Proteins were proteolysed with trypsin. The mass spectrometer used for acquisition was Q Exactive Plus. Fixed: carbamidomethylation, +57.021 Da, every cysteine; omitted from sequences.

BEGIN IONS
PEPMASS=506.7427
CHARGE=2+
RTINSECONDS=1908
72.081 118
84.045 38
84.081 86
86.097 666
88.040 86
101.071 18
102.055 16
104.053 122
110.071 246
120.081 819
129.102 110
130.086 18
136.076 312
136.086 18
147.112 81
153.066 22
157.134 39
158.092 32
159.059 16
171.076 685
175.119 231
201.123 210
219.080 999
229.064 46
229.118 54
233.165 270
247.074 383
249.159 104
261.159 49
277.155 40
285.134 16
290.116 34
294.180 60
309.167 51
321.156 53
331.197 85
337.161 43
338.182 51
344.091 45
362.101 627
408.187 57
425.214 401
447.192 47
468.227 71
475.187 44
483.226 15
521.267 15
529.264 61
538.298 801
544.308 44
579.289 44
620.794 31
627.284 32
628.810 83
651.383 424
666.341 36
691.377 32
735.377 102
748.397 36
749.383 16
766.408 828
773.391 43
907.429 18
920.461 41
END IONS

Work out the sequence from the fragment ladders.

Precursor record: m/z 506.7427 | charge 2+ | neutral mass 1011.471 Da.

y series, reading in from the C-terminus, initial value water plus a proton (19.018):
y1 175.119: +156.101 = R
y2 338.182: +163.063 = Y
y3 425.214: +87.032 = S
y4 538.298: +113.084 = L/I
y5 651.383: +113.085 = L/I
y6 766.408: +115.025 = D
MH+ minus the last y ion: 246.07 = a gap that fits D + M (order open)

b series, N-terminal end first, starting from the mass of a proton (1.007):
b2 247.074: +246.067 = a gap that fits D + M (order open)
b3 362.101: +115.027 = D
b4 475.187: +113.086 = L/I

Combined: <gap 246.067>DLLSYR. These steps give only the mass of each gap. Read L as L or I.

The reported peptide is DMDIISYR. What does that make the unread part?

DM accounts for the 246.067 gap (calc. 246.067).
Whole peptide: calculated 1011.470 Da, measured 1011.471.

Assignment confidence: firm
Fragment annotation:
- 219.080: a2
- 766.408: y6
- 538.298: y4
- 86.097: imm. L/I
- 362.101: b3
- 651.383: y5
- 425.214: y3
- 247.074: b2
- 136.076: imm. Y
- 175.119: y1
- 201.123: int. IS
- 104.053: imm. M
- 88.040: a1
- 408.187: y3-NH3
- 229.118: int. DI
- 321.156: y2-NH3
- 338.182: y2
- 447.192: a4
- 229.064: b2-H2O
- 344.091: b3-H2O
- 475.187: b4
- 748.397: y6-H2O
- 158.092: y1-NH3
- 749.383: y6-NH3
- 521.267: y4-NH3